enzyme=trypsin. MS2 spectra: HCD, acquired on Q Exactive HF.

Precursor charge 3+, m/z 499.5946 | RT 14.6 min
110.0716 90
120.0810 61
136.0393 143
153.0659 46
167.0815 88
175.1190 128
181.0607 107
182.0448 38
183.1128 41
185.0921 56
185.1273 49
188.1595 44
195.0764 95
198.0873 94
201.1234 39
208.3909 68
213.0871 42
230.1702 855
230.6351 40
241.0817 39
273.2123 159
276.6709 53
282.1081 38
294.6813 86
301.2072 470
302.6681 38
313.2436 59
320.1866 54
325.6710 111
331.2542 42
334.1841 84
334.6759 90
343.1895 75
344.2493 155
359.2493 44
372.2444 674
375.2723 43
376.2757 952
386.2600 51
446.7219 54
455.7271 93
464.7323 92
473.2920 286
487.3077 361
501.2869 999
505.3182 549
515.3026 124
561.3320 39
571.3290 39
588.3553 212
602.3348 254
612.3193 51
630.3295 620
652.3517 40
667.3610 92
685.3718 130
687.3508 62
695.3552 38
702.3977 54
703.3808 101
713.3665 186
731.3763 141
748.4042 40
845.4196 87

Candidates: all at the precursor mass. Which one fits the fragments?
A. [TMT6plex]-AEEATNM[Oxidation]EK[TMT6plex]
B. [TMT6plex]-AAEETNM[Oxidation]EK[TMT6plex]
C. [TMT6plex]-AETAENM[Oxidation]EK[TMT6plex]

Candidate B, [TMT6plex]-AAEETNM[Oxidation]EK[TMT6plex]. Matched b and y fragment ions: 7 for A, 9 for B and 7 for C.

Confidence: 0.99
Identified fragments: y1 at 376.2757; y2 at 505.3182; y3 at 652.3517; b1 at 301.2072; b2 at 372.2444; b3 at 501.2869; b4 at 630.3295; b5 at 731.3763; b6 at 845.4196; y1-NH3 at 359.2493; y2-H2O at 487.3077; y3-CH4SO at 588.3553; y4-CH4SO at 702.3977; b4-H2O at 612.3193; b5-H2O at 713.3665; a1 at 273.2123; a2 at 344.2493; a3 at 473.2920; a4 at 602.3348; a5 at 703.3808; cleaved tag at 230.1702